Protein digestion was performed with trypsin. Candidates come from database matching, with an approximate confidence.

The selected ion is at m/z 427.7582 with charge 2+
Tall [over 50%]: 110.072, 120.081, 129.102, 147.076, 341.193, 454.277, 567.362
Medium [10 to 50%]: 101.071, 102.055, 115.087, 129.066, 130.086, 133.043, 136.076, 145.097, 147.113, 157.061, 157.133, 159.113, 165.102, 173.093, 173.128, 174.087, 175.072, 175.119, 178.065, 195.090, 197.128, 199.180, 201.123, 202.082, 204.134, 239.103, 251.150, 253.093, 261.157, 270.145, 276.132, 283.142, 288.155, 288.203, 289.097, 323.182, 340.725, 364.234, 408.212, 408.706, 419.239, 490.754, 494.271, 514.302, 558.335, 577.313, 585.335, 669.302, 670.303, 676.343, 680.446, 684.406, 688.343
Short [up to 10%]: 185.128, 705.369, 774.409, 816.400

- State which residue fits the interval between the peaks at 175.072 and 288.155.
  The two peaks differ by 113.083; this matches leucine or isoleucine (L/I), residue mass 113.084.

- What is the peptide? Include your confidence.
  SSILLHGK
ID confidence: confident

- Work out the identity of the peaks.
  m/z 147.113: y1
m/z 204.134: y2
m/z 341.193: y3
m/z 454.277: y4
m/z 567.362: y5
m/z 680.446: y6
m/z 340.725: y6++
m/z 175.072: b2
m/z 288.155: b3
m/z 129.102: y1-H2O
m/z 130.086: y1-NH3
m/z 323.182: y3-H2O
m/z 157.061: b2-H2O
m/z 270.145: b3-H2O
m/z 147.076: a2
m/z 364.234: int(LLH)
m/z 110.072: imm H